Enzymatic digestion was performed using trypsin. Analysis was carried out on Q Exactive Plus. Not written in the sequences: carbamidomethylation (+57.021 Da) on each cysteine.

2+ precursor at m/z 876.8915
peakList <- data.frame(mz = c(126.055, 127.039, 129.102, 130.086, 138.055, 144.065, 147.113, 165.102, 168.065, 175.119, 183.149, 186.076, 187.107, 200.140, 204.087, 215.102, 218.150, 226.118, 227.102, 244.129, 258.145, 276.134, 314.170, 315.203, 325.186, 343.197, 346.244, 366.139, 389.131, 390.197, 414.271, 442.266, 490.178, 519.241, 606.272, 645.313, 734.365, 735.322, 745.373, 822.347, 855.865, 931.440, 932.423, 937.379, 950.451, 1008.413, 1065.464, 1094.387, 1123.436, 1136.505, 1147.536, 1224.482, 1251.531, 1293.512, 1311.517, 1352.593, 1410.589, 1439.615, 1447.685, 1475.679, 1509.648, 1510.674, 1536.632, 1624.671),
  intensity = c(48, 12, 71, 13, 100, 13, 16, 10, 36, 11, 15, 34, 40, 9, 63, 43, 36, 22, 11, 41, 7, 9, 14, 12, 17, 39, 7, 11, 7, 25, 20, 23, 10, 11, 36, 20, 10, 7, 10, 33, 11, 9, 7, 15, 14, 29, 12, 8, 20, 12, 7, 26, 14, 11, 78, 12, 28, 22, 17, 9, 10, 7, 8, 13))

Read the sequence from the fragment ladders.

Since the precursor at m/z 876.8915 has charge 2+, its neutral mass is 1751.768 Da.

Starting from water plus a proton (19.018), the y series reads from the C-terminus:
y1 147.113: +128.095 = K
y2 218.150: +71.037 = A
y4 390.197: +172.047 = perhaps D + G (order unknown)
y5 519.241: +129.044 = E
y6 606.272: +87.031 = S
y7 735.322: +129.050 = E
y8 822.347: +87.025 = S
y9 937.379: +115.032 = D
y10 1008.413: +71.034 = A
y11 1123.436: +115.023 = D
y12 1224.482: +101.046 = T
y13 1311.517: +87.035 = S
y14 1410.589: +99.072 = V
y15 1509.648: +99.059 = V
y16 1624.671: +115.023 = D
Taking the last y ion from MH+ leaves 128.10 = K

Start at 1.007 (a proton) and follow the b series from the N-terminus:
b2 244.129: +243.122 = perhaps D + K, or R + S (order unknown)
b3 343.197: +99.068 = V
b4 442.266: +99.069 = V
b 745.373: +303.107 = residues not identified by this step
b 931.440: +186.067 = perhaps W, or A + D, or E + G (order unknown)

These singly charged ions give only part of the sequence: KDVVSTDADSESE{172.047}AK.

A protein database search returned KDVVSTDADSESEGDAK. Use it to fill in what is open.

172.047 Da is GD, whose residues add up to 172.048.
The peptide's calculated mass is 1751.770 Da.

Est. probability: 0.99
Identified fragments: 1311.517 [y13] | 129.102 [y1-H2O] | 215.102 [internal DV] | 244.129 [b2] | 187.107 [internal VS] | 343.197 [b3] | 218.150 [y2] | 606.272 [y6] | 822.347 [y8] | 1008.413 [y10] | 1410.589 [y14] | 1224.482 [y12] | 390.197 [y4] | 442.266 [b4] | 226.118 [b2-H2O] | 1123.436 [y11] | 414.271 [a4] | 325.186 [b3-H2O] | 147.113 [y1] | 937.379 [y9] | 314.170 [internal DVV] | 130.086 [y1-NH3] | 1624.671 [y16] | 315.203 [a3] | 227.102 [b2-NH3] | 519.241 [y5] | 1293.512 [y13-H2O] | 745.373 [b7] | 1509.648 [y15] | 200.140 [y2-H2O] | 931.440 [b9] | 735.322 [y7] | 389.131 [internal DADS]